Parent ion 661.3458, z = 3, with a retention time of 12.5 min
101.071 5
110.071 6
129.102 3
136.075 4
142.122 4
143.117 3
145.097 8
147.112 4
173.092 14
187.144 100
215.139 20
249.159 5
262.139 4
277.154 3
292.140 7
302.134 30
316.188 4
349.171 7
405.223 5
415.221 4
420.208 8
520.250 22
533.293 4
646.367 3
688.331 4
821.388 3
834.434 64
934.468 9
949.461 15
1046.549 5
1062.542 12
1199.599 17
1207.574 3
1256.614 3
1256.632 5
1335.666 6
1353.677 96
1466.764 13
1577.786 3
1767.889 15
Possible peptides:
  TITAEIPGHLDPGFLASDK (confidence 99%)
Formula: C89H140N22O29
Monoisotopic mass: 1981.0157 Da
Error: -0.0 ppm
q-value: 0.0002
Observed mass: 1981.016 Da
Stretches of unproven order: T1-I2, A4-E5, P12-F14
What each peak is: 110.071 imm H, 129.102 y1-H2O, 145.097 TA-CO internal, 147.112 y1, 173.092 TA internal, 187.144 a2, 215.139 b2, 262.139 y2, 292.140 PGH internal, 302.134 TAE internal, 316.188 b3, 349.171 y3, 405.223 IPGH internal, 415.221 ITAE internal, 420.208 y4, 520.250 PGHLD internal, 533.293 y5, 834.434 y8, 949.461 y9, 1062.542 y10, 1199.599 y11, 1256.632 y12, 1335.666 y13-H2O, 1353.677 y13, 1466.764 y14, 1577.786 y15-H2O, 1767.889 y17

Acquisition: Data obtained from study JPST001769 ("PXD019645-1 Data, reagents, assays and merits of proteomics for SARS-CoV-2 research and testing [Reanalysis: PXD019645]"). Enzymatic digestion was performed using trypsin. Recorded on Orbitrap Fusion Lumos.